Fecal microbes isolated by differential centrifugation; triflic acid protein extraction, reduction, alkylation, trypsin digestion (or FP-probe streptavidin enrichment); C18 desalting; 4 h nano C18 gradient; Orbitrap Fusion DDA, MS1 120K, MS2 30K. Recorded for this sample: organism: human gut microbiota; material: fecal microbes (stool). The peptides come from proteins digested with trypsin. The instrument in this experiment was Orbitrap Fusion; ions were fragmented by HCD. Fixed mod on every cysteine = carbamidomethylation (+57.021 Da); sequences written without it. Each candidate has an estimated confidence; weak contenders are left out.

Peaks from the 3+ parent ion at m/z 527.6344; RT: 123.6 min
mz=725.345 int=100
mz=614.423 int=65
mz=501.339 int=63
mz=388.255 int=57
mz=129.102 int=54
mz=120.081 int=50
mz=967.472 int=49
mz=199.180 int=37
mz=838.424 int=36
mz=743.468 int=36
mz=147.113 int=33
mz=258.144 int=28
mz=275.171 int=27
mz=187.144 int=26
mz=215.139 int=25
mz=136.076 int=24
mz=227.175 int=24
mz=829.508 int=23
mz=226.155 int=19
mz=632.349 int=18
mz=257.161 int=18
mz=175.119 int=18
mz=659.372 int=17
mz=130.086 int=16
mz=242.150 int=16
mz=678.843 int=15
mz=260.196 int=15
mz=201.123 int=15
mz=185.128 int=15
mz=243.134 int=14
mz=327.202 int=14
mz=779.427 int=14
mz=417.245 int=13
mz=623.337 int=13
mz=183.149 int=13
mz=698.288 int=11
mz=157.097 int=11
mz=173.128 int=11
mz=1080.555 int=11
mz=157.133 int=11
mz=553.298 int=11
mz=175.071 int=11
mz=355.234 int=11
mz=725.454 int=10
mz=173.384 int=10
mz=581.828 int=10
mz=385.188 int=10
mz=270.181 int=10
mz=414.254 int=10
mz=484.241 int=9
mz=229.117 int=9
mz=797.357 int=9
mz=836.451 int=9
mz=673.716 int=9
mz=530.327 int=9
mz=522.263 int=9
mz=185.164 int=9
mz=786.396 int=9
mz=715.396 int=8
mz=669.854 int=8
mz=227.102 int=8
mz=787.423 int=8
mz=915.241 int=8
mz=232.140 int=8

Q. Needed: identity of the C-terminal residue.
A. K, lysine.

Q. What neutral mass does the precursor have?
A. Neutral mass: 1579.881 Da; formula: (m/z − 1.00728) × 3.

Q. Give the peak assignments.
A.
- 129.102: y1-H2O
- 130.086: y1-NH3
- 147.113: y1
- 199.180: int(IL-CO)
- 201.123: int(DL-CO)
- 215.139: int(LE-CO)
- 226.155: b2
- 227.102: int(PE)
- 227.175: int(IL)
- 229.117: int(DL)
- 242.150: int(LQ)
- 243.134: int(LE)
- 257.161: y2-H2O
- 258.144: y2-NH3
- 275.171: y2
- 327.202: b3
- 355.234: int(LLQ)
- 388.255: y3
- 484.241: b9²⁺
- 501.339: y4
- 553.298: b5
- 614.423: y5
- 669.854: y12-NH3²⁺
- 725.345: b7
- 725.454: y6-H2O
- 743.468: y6
- 838.424: b8
- 967.472: b9
- 1080.555: b10

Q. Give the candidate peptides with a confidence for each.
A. KPTPEGDLEILLQK
Probability: 99%

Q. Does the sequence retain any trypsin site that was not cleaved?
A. Zero missed sites.

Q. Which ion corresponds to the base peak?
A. The ion b7 gives the peak at m/z 725.345; it corresponds to the first 7 residues (KPTPEGD), charge 1+.

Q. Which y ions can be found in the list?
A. y1, y2, y3, y4, y5 and y6.

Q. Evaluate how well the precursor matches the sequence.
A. The theoretical value, m/z 527.6347, yields a relative error of -0.5 ppm.